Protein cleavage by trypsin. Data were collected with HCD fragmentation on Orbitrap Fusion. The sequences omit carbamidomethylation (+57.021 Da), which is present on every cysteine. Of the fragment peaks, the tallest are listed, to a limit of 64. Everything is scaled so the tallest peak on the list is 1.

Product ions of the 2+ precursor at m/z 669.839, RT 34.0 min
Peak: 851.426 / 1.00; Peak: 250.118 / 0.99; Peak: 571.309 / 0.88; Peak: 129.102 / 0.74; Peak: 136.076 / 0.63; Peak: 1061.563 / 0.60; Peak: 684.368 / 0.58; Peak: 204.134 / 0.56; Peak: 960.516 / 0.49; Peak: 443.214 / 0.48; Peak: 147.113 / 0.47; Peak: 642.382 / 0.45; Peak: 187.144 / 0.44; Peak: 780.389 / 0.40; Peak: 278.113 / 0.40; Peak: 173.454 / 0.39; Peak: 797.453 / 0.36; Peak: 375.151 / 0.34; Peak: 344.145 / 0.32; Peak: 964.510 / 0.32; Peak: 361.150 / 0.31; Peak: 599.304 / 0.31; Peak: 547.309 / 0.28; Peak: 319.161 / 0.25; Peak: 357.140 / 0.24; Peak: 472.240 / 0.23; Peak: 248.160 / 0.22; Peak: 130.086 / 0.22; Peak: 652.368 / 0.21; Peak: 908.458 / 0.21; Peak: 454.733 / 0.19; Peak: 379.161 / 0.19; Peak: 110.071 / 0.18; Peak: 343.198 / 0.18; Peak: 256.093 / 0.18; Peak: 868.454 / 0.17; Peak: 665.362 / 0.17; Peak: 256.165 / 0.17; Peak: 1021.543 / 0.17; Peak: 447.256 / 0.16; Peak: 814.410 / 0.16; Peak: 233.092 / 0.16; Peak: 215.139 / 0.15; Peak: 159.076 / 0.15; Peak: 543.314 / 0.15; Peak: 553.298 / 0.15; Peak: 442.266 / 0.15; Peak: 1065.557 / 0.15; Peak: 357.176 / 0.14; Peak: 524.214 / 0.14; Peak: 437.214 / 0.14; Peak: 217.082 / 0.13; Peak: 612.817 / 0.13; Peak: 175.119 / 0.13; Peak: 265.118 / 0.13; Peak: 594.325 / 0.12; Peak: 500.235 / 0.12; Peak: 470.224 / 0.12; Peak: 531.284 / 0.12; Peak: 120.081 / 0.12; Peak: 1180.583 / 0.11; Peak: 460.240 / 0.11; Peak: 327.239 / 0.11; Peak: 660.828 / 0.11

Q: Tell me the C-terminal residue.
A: It is lysine (K).

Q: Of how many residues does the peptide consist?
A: Residue count: 11.

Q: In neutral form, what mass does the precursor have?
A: By the relation M = (m/z − 1.00728) × 2, M is 1337.663 Da.

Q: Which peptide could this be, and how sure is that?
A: {"NYTYIHADITK": "almost certain, 99%"}

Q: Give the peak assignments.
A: 250.118 [a2] | 129.102 [y1-H2O] | 136.076 [Imm-Y] | 1061.563 [y9] | 684.368 [y6] | 960.516 [y8] | 147.113 [y1] | 278.113 [b2] | 797.453 [y7] | 361.150 [b3-H2O] | 547.309 [y5] | 248.160 [y2] | 130.086 [y1-NH3] | 379.161 [b3] | 110.071 [Imm-H] | 524.214 [b4-H2O] | 437.214 [int IHAD] | 612.817 [y10++] | 531.284 [y9++] | 660.828 [precursor-H2O++]

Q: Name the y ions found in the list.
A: y1, y2, y5, y6, y7, y8, y9 and y10.

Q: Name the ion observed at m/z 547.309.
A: m/z 547.309 is labelled y5, which refers to the last 5 residues (ADITK), charge 1+.